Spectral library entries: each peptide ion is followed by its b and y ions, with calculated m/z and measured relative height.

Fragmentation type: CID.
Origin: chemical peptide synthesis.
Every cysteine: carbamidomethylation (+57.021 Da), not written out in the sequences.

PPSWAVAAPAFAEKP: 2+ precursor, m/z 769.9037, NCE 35
244.1656(34) [y2+]
282.1448(28) [b3+]
373.2082(16) [y3+]
380.2054(2) [y7++]
444.2453(25) [y4+]
451.2425(4) [y9++]
468.2242(50) [b4+]
536.2953(3) [y11++]
539.2612(98) [b5+]
591.3137(34) [y5+]
629.3350(6) [y12++]
638.3297(227) [b6+]
662.3508(15) [y6+]
672.8510(6) [y13++]
709.3668(210) [b7+]
712.3721(79) [b14++]
721.3774(254) [y14++]
759.4036(79) [y7+]
780.4039(463) [b8+]
830.4407(94) [y8+]
877.4567(16) [b9+]
901.4778(133) [y9+]
948.4938(475) [b10+]
1000.5462(87) [y10+]
1071.5834(66) [y11+]
1095.5621(275) [b11+]
1166.5994(307) [b12+]
1257.6626(22) [y12+]
1295.6418(1000) [b13+]
1344.6947(19) [y13+]
1423.7368(100) [b14+]
1441.7474(9) [y14+]

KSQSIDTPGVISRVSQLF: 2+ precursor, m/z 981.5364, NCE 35
279.1703(2) [y2+]
344.1928(11) [b3+]
407.2289(4) [y3+]
431.2249(14) [b4+]
494.2609(7) [y4+]
507.2667(4) [b10++]
544.3090(57) [b5+]
553.3218(6) [y10++]
593.3293(11) [y5+]
601.8482(9) [y11++]
607.3248(6) [b12++]
652.3721(10) [y12++]
659.3359(408) [b6+]
685.3754(24) [b13++]
734.9095(51) [b14++]
749.4304(45) [y6+]
760.3835(140) [b7+]
766.4276(8) [y14++]
778.4255(44) [b15++]
809.9436(5) [y15++]
836.4625(187) [y7+]
842.4548(167) [b16++]
857.4363(14) [b8+]
873.9729(25) [y16++]
898.9969(504) [b17++]
914.4578(13) [b9+]
917.4889(75) [y17++]
949.5466(269) [y8+]
1013.5262(83) [b10+]
1048.6150(32) [y9+]
1105.6365(83) [y10+]
1126.6102(77) [b11+]
1202.6892(1000) [y11+]
1213.6423(19) [b12+]
1303.7368(920) [y12+]
1369.7434(23) [b13+]
1418.7638(354) [y13+]
1468.8118(31) [b14+]
1531.8479(61) [y14+]
1555.8439(22) [b15+]
1618.8799(81) [y15+]
1683.9025(4) [b16+]
1746.9385(16) [y16+]
1833.9705(38) [y17+]

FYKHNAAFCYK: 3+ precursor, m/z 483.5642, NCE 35
147.1128(17) [y1+]
220.1206(2) [b3++]
235.6070(15) [y3++]
288.6501(36) [b4++]
309.1412(70) [y4++]
310.1761(48) [y2+]
311.1390(153) [b2+]
344.6598(30) [y5++]
345.6715(253) [b5++]
380.1783(66) [y6++]
381.1901(854) [b6++]
416.7086(493) [b7++]
437.1998(45) [y7++]
439.2340(32) [b3+]
470.2068(162) [y3+]
490.2429(18) [b8++]
505.7293(386) [y8++]
569.7767(545) [y9++]
570.2582(500) [b9++]
576.2929(72) [b4+]
617.2752(779) [y4+]
651.3084(859) [y10++]
651.7899(859) [b10++]
688.3123(1000) [y5+]
690.3358(80) [b5+]
759.3494(191) [y6+]
761.3729(36) [b6+]
832.4100(21) [b7+]
873.3923(76) [y7+]
979.4785(8) [b8+]
1010.4512(49) [y8+]
1138.5463(2) [y9+]
1139.5092(4) [b9+]

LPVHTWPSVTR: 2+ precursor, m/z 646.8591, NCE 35
211.1441(40) [b2+]
276.1666(39) [y2+]
280.1635(13) [y5++]
310.2125(37) [b3+]
373.2032(8) [y6++]
375.2350(21) [y3+]
416.2292(9) [b7++]
447.2714(229) [b4+]
459.7452(4) [b8++]
462.2671(73) [y4+]
492.2565(925) [y8++]
509.2794(15) [b9++]
541.7907(141) [y9++]
548.3191(223) [b5+]
559.3198(748) [y5+]
590.3171(808) [y10++]
734.3984(230) [b6+]
745.3992(783) [y6+]
831.4512(166) [b7+]
846.4468(1000) [y7+]
918.4832(20) [b8+]
983.5057(446) [y8+]
1017.5516(45) [b9+]
1082.5741(206) [y9+]
1118.5994(52) [b10+]
1179.6270(10) [y10+]

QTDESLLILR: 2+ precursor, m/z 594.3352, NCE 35
175.1190(70) [y1+]
288.2030(964) [y2+]
314.2312(4) [y5++]
345.1405(16) [b3+]
401.2871(1000) [y3+]
422.2686(6) [y7++]
474.1831(66) [b4+]
479.7820(89) [y8++]
514.3712(916) [y4+]
561.2151(42) [b5+]
627.4552(372) [y5+]
674.2991(81) [b6+]
714.4872(725) [y6+]
787.3832(111) [b7+]
843.5298(128) [y7+]
900.4673(120) [b8+]
958.5568(61) [y8+]
1013.5513(58) [b9+]
1059.6045(1) [y9+]

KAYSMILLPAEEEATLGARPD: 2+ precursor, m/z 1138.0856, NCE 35
363.2027(6) [b3+]
387.1987(6) [y3+]
450.2347(6) [b4+]
458.2358(6) [y4+]
515.2573(27) [y5+]
581.2752(27) [b5+]
594.2806(1) [y11++]
609.3336(9) [b11++]
628.3413(12) [y6+]
678.3255(4) [y13++]
694.3593(75) [b6+]
729.3890(20) [y7+]
738.3762(1) [b13++]
791.4096(6) [y15++]
800.4261(28) [y8+]
807.4433(134) [b7+]
824.4186(2) [b15++]
909.4713(1) [b17++]
913.4719(1) [y17++]
920.5274(559) [b8+]
929.4687(25) [y9+]
956.9879(1) [y18++]
1017.5801(13) [b9+]
1023.0404(86) [b19++]
1038.5195(4) [y19++]
1058.5112(32) [y10+]
1071.5668(13) [b20++]
1088.6173(13) [b10+]
1187.5538(21) [y11+]
1217.6599(16) [b11+]
1258.5909(25) [y12+]
1346.7024(9) [b12+]
1355.6438(1000) [y13+]
1468.7278(190) [y14+]
1475.7450(10) [b13+]
1546.7821(8) [b14+]
1581.8119(125) [y15+]
1647.8298(6) [b15+]
1694.8960(35) [y16+]
1760.9139(17) [b16+]
1817.9354(2) [b17+]
1825.9364(10) [y17+]
1888.9725(6) [b18+]
1912.9685(6) [y18+]

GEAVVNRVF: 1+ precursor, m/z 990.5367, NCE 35
357.1768(29) [b4+]
421.2558(20) [y3+]
456.2453(25) [b5+]
535.2987(26) [y4+]
570.2882(12) [b6+]
634.3671(27) [y5+]
726.3893(535) [b7+]
733.4355(35) [y6+]
804.4727(1000) [y7+]
825.4577(283) [b8+]
933.5153(5) [y8+]

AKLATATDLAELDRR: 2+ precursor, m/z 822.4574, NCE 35
313.2234(248) [b3+]
329.2001(5) [b7++]
331.2201(518) [y2+]
384.2605(47) [b4+]
436.7511(41) [y7++]
443.2556(11) [b9++]
446.2470(17) [y3+]
485.3082(50) [b5+]
494.2645(30) [y8++]
543.2955(19) [b11++]
556.3453(82) [b6+]
559.3311(106) [y4+]
580.3069(46) [y10++]
630.8307(67) [y11++]
657.3510(102) [b13++]
657.3930(102) [b7+]
666.3493(112) [y12++]
688.3737(25) [y5+]
722.8914(174) [y13++]
735.4016(26) [b14++]
759.4108(54) [y6+]
772.4199(843) [b8+]
872.4948(817) [y7+]
885.5040(77) [b9+]
956.5411(72) [b10+]
987.5218(58) [y8+]
1085.5837(193) [b11+]
1088.5695(52) [y9+]
1159.6066(30) [y10+]
1198.6677(63) [b12+]
1260.6543(40) [y11+]
1313.6947(1000) [b13+]
1331.6914(19) [y12+]
1444.7754(8) [y13+]
1469.7958(174) [b14+]

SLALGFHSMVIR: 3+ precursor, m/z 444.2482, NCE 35
175.1190(2) [y1+]
201.1234(84) [b2+]
272.1605(28) [b3+]
288.2030(3) [y2+]
303.1756(1) [y5++]
363.7003(2) [b7++]
371.7051(7) [y6++]
385.2445(16) [b4+]
387.2714(9) [y3+]
407.2163(4) [b8++]
472.7366(3) [b9++]
473.7500(108) [y8++]
518.3119(3) [y4+]
522.2708(3) [b10++]
530.2921(75) [y9++]
565.8106(1000) [y10++]
578.8128(1) [b11++]
589.3344(1) [b6+]
605.3439(4) [y5+]
622.3526(6) [y11++]
726.3933(1) [b7+]
742.4028(3) [y6+]
813.4254(1) [b8+]
889.4713(1) [y7+]
944.4658(1) [b9+]
946.4927(1) [y8+]
1043.5343(1) [b10+]